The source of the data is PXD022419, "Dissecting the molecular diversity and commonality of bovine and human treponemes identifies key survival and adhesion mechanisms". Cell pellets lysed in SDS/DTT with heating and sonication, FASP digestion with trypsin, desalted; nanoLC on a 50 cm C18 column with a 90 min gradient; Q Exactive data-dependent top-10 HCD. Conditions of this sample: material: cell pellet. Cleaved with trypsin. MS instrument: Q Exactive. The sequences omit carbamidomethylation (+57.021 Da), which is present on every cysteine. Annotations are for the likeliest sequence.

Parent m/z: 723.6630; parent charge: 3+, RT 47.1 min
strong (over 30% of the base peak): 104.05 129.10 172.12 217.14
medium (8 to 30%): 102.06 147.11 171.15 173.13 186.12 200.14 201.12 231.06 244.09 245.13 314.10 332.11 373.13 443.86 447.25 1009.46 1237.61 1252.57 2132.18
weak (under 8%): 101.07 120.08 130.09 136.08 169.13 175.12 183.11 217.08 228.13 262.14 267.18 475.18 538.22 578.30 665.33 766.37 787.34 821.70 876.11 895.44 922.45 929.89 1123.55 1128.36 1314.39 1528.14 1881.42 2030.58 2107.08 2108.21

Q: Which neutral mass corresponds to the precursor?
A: 2167.967 Da, i.e. (m/z − 1.00728) × 3.

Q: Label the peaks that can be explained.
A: 147.11 = y1+ | 262.14 = y2+ | 447.25 = y4+ | 578.30 = y5+ | 665.33 = y6+ | 766.37 = y7+ | 895.44 = y8+ | 1009.46 = y9+ | 245.13 = b2+ | 475.18 = b4+ | 129.10 = y1-H2O+ | 130.09 = y1-NH3+ | 217.14 = a2+ | 314.10 = int(DDT-H2O) | 332.11 = int(DDT) | 373.13 = int(DQE) | 101.07 = immonium Q | 102.06 = immonium E | 104.05 = immonium M

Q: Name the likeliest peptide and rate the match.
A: MLDDTVDQEINETSMGKDK 0.99

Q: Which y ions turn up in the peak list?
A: y1, y2, y4, y5, y6, y7, y8 and y9.

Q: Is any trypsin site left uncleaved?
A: Total missed: 1 (after K17).

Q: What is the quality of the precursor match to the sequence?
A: The calculated m/z equals 723.6610; accordingly, the error equals +2.7 ppm.